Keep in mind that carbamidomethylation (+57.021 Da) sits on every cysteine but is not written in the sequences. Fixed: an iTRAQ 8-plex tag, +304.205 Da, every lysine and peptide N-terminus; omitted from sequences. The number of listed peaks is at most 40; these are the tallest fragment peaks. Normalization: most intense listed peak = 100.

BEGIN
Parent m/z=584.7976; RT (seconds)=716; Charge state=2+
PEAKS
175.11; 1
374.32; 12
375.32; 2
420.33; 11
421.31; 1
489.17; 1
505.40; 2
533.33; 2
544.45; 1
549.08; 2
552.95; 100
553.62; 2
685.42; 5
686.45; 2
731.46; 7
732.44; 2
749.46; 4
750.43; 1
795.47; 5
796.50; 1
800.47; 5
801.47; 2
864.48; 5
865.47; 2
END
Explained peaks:
y3 +AQR 374.32
y6 +IM[Oxidation]D 749.46
b1 +D 420.33
b4 +IM[Oxidation]D 795.47
y6-H2O 731.46
a2 505.40
b1 M+1 421.31
y6 M+1 750.43
b4 M+1 796.50
Ranking:
* DIM[Oxidation]DAQR (prob. 99%)
Modified residues: oxidation on M3 | Molecular formula: C40[13C]7H81N14[15N]O17S | Calculated monoisotopic mass: 1167.5861 Da | Precursor error: -4.6 ppm | Share of listed intensity explained: 25% | Protein match: Signal recognition particle receptor subunit alpha (Srpra, Q3KRC3) | Residues: 406-412 | Stretches of unproven order: I2-D4, A5-R7

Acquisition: Sample from Rattus rattus. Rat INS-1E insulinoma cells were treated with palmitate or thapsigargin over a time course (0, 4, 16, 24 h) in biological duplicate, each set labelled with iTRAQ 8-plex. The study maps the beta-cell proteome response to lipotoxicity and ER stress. Experimental condition: material: INS-1E insulinoma cells; strain: INS-1E. Peptides were generated by digestion with trypsin. Instrument: LTQ Orbitrap Velos, CID. Fragment tolerance: 0.5 m/z.